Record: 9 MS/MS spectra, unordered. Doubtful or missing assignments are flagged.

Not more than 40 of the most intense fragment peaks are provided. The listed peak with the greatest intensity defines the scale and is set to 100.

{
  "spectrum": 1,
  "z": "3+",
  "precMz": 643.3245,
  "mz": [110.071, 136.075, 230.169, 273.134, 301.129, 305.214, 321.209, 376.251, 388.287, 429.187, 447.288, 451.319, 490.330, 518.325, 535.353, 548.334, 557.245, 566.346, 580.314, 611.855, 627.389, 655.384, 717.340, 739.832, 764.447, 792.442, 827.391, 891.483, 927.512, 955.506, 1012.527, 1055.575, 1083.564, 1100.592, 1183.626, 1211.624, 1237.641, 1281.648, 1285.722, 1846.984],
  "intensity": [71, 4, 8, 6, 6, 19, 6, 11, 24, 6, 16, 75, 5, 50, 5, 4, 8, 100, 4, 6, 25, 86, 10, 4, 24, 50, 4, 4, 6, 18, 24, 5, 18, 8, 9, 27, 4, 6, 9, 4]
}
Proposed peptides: {"[+304.2071]-AAAHHYGAQC[+45.9877]DK[+304.2071] with an M+2 precursor": "90%"}
Ions assigned:
110.071: immonium H
136.075: immonium Y
273.134: int HY-CO
301.129: int HY
305.214: whole tag
376.251: b1
429.187: int HYGA
447.288: b2
451.319: y1
490.330: a3
518.325: b3
548.334: y2-H2O
566.346: y2
627.389: a4
655.384: b4
764.447: a5
792.442: b5
927.512: a6
955.506: b6
1012.527: b7
1055.575: a8
1083.564: b8
1183.626: a9
1211.624: b9

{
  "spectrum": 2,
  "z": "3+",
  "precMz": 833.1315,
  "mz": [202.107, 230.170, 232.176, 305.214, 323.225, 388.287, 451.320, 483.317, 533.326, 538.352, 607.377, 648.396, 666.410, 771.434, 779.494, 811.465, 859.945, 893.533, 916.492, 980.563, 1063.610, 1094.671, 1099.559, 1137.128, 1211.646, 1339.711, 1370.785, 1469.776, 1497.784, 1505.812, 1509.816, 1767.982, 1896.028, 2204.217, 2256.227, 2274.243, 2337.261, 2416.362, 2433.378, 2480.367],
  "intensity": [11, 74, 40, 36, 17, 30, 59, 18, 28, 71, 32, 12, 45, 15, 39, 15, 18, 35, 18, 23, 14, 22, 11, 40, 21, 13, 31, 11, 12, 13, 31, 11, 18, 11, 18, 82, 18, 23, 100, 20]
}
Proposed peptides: {"[+304.2071]-K[+100.0160]K[+304.2071]EFEM[+15.9949]SNLQSK[+304.2071]": "90%"}
Ions assigned:
305.214: whole tag
451.320: y1
483.317: b2 2+
533.326: b1
538.352: y2
648.396: y3-H2O
666.410: y3
779.494: y4
859.945: b8 2+
893.533: y5
916.492: b9 2+
980.563: y6
1063.610: y7-CH4SO
1094.671: b3
1339.711: y9-CH4SO
1370.785: b5
1767.982: b9-CH4SO
1896.028: b10-CH4SO

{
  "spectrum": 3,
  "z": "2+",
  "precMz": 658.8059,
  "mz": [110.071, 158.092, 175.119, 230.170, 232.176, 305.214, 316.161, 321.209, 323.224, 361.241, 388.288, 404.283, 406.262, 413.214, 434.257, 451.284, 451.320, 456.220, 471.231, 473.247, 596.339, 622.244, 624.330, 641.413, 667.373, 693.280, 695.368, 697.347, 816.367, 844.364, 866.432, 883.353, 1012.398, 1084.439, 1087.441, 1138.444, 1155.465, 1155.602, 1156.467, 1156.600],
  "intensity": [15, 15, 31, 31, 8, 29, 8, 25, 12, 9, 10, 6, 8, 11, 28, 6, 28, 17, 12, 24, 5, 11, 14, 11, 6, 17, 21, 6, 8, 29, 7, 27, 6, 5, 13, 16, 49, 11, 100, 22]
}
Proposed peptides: {"[+304.2071]-EW[+3.9949]AC[+45.9877]PGSGR": "40%"}
Ions assigned:
158.092: y1-NH3
175.119: y1
305.214: whole tag
406.262: a1
434.257: b1
456.220: y5-NH3
473.247: y5
596.339: a2
622.244: y6
624.330: b2
667.373: a3
693.280: y7
695.368: b3
816.367: a4
844.364: b4
883.353: y8

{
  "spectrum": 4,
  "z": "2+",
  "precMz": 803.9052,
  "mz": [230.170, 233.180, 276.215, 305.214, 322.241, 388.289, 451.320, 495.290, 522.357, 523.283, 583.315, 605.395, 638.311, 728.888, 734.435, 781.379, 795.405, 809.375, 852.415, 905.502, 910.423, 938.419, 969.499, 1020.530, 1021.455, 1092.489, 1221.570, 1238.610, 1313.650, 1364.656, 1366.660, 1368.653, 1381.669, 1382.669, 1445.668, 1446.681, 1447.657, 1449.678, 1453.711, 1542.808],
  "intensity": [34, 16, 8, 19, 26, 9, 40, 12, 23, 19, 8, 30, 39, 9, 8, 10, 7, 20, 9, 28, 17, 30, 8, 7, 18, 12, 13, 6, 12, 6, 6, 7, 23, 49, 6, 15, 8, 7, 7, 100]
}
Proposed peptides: {"[+304.2071]-W[+31.9898]DGNEM[+15.9949]AK[+304.2071]": "90%"}
Ions assigned:
305.214: whole tag
451.320: y1
495.290: a1
522.357: y2
523.283: b1
605.395: y3-CH4SO
638.311: b2
734.435: y4-CH4SO
781.379: a4
809.375: b4
905.502: y6-CH4SO
910.423: a5
938.419: b5
969.499: y6
1020.530: y7-CH4SO
1021.455: b6-CH4SO
1092.489: b7-CH4SO

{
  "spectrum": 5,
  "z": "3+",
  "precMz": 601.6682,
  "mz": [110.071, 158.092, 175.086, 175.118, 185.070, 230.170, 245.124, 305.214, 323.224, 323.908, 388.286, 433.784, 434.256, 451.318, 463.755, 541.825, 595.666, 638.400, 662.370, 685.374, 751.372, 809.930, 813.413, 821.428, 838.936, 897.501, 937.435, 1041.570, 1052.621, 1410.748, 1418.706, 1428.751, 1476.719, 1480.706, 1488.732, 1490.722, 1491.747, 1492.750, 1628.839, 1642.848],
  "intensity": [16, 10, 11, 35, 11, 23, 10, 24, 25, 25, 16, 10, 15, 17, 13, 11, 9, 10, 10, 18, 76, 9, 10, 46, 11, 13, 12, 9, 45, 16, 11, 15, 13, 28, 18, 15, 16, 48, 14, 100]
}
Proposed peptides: {"[+304.2071]-EK[+304.2071]ADW[+15.9949]SSLSR": "70%"}
Ions assigned:
158.092: y1-NH3
175.118: y1
245.124: y2-NH3
305.214: whole tag
433.784: b2 2+
434.256: b1
595.666: precursor-H2O 3+
685.374: y9 2+
751.372: y6
937.435: y8
1052.621: b4
1410.748: b7-H2O
1428.751: b7

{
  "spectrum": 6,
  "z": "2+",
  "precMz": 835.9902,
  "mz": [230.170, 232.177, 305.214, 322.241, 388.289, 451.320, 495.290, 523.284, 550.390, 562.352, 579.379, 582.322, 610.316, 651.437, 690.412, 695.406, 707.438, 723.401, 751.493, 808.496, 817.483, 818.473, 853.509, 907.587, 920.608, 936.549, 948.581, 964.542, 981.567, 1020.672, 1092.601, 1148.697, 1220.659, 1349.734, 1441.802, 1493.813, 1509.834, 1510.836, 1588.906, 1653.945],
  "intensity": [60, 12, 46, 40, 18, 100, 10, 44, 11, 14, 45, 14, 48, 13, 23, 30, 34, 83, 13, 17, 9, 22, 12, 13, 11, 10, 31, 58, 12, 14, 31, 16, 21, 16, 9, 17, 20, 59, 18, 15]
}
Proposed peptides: {"[+304.2071]-W[+31.9898]SLLQQQK[+304.2071]": "90%"}
Ions assigned:
305.214: whole tag
451.320: y1
495.290: a1
523.284: b1
562.352: y2-NH3
579.379: y2
582.322: a2
610.316: b2
690.412: y3-NH3
695.406: a3
707.438: y3
723.401: b3
817.483: y4-H2O
818.473: b4-H2O
936.549: a5
948.581: y5
964.542: b5
1092.601: b6
1148.697: y7
1220.659: b7

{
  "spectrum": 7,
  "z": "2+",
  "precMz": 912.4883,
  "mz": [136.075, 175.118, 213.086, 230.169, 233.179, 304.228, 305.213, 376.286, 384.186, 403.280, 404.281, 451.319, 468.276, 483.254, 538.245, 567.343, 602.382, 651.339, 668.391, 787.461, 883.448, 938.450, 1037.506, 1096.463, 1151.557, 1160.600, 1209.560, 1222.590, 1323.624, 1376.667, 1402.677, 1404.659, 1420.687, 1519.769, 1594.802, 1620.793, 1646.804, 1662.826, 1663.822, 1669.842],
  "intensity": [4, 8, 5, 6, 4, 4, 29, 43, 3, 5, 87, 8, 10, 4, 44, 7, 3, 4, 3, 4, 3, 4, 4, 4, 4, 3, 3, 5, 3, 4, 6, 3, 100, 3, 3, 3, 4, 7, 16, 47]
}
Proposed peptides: {"[+304.2071]-VPTANVSVVDLTC[+45.9877]R": "40%"}
Ions assigned:
175.118: y1
305.213: whole tag
376.286: a1
384.186: int PTAN
404.281: b1
483.254: int PTANV
538.245: y4
602.382: b3
787.461: b5
938.450: y8
1037.506: y9
1151.557: y10
1222.590: y11
1323.624: y12
1402.677: y13-H2O
1420.687: y13

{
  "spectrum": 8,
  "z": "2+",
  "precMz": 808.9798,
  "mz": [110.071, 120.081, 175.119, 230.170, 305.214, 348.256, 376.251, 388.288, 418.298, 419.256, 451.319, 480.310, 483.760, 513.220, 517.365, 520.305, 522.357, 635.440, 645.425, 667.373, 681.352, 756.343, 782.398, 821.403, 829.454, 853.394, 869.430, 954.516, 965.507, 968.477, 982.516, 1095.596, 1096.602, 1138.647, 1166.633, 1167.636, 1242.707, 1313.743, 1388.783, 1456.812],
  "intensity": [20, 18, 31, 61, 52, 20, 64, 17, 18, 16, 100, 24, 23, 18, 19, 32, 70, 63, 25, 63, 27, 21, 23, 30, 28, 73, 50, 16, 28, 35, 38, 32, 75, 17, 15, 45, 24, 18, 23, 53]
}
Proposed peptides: {"[+304.2071]-ASW[+31.9898]TSILAK[+304.2071]": "90%"}
Ions assigned:
305.214: whole tag
348.256: a1
376.251: b1
451.319: y1
522.357: y2
635.440: y3
681.352: b3
782.398: b4
869.430: b5
954.516: a6
982.516: b6
1095.596: b7
1138.647: a8
1166.633: b8

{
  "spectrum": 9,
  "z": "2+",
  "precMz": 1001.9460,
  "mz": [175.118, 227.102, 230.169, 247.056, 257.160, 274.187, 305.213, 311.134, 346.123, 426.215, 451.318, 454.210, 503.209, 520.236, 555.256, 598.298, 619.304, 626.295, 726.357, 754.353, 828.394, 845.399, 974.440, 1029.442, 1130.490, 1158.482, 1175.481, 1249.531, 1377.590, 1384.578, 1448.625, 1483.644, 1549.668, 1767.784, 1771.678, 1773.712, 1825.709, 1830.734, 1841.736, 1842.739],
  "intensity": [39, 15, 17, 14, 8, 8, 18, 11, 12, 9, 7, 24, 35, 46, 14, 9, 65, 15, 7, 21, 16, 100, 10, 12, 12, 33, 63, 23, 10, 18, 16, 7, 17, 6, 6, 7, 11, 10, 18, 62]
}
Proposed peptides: {"[+304.2071]-C[+45.9877]TAQGW[+31.9898]EPEVPC[+45.9877]VR": "40%"}
Ions assigned:
175.118: y1
227.102: int EP
247.056: int PC[+45.9877]
257.160: y2-NH3
274.187: y2
305.213: whole tag
346.123: int VPC[+45.9877]
426.215: a1
454.210: b1
503.209: y4-NH3
520.236: y4
555.256: b2
598.298: a3
619.304: y5
626.295: b3
726.357: a4
754.353: b4
845.399: y7
974.440: y8
1029.442: b6
1130.490: a7
1158.482: b7
1175.481: y9-NH3
1249.531: y10
1377.590: y11
1384.578: b9
1448.625: y12
1483.644: b10
1549.668: y13

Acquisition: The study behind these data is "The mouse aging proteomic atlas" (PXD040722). The sample analysed here came from Mus musculus. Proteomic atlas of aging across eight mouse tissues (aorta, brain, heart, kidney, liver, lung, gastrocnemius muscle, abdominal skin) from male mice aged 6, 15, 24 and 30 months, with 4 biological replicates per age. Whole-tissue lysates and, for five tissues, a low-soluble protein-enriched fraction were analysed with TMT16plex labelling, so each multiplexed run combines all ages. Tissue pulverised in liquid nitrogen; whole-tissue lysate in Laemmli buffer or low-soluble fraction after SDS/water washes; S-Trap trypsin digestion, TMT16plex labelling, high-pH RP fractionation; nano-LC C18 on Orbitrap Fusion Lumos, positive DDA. Cleaved with trypsin. Instrument | Orbitrap Fusion Lumos.